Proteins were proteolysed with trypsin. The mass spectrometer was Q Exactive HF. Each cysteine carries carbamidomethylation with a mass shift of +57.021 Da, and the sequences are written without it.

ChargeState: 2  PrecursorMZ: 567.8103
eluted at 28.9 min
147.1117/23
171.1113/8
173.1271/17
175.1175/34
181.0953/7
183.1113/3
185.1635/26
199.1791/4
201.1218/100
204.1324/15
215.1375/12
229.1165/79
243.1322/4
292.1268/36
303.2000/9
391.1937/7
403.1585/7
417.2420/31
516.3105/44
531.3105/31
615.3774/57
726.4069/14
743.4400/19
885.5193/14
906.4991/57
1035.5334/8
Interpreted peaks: 147.1117 y1+; 204.1324 y2+; 303.2000 y3+; 417.2420 y4+; 516.3105 y5+; 615.3774 y6+; 743.4400 y7+; 906.4991 y8+; 1035.5334 y9+; 229.1165 b2+; 726.4069 y7-NH3+; 201.1218 a2+; 292.1268 internal YQ; 391.1937 internal YQV
Possible sequences:
1. VEYQVVNVGK, probability 99%
Chemical formula: C51H83N13O16
Precursor error: -1.8 ppm
Intensity explained: 75%
Measured neutral mass: 1133.606 Da
Order taken from the database: none